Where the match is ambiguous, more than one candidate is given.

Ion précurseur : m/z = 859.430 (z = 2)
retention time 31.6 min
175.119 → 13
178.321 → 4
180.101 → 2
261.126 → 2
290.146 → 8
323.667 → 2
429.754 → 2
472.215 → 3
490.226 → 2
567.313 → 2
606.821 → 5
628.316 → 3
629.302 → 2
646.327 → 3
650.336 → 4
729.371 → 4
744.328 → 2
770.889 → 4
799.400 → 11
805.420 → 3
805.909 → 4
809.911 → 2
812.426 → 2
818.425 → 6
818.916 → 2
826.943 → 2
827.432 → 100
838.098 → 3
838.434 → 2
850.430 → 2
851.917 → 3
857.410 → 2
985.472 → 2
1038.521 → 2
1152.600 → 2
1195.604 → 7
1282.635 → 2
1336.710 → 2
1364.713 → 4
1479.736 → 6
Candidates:
1. IM(+15.99)GTSPLQIDRAEDR (confidence 99%)
PTMs: oxidation on M2
Formula: C70H120N22O26S
Theoretical neutral mass: 1716.8465 Da
Backbone bonds with an ion: 7 of 14
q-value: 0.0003
Protein match: Carbamoyl-phosphate synthase [ammonia], mitochondrial (CPS1, P31327)
Protein's organism: Homo sapiens
Order not shown by the fragments: I1-M2, G3-S5, P6-D10
Fragment assignments: [(175.119, "y1"), (261.126, "b2"), (290.146, "y2"), (472.215, "y4-H2O"), (490.226, "y4"), (567.313, "PLQID internal"), (606.821, "y10 2+"), (628.316, "y5-H2O"), (629.302, "y5-NH3"), (646.327, "y5"), (650.336, "b12 2+"), (729.371, "y13 2+"), (744.328, "y6-NH3"), (827.432, "parent-CH4SO 2+"), (850.430, "parent-H2O 2+"), (857.410, "y7-NH3"), (985.472, "y8-NH3"), (1195.604, "y10-NH3"), (1282.635, "b12-NH3"), (1364.713, "b13-CH4SO"), (1479.736, "b14-CH4SO")]

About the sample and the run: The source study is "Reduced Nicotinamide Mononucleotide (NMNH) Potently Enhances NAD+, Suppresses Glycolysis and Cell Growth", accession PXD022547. Source organism: Homo sapiens. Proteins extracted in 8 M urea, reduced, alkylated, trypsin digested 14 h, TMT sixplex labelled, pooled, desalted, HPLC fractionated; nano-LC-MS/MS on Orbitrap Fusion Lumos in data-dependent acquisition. Conditions of this sample: material: cultured cells. Digestion enzyme: trypsin. Fragmentation was carried out by HCD, with Orbitrap Fusion Lumos as the instrument.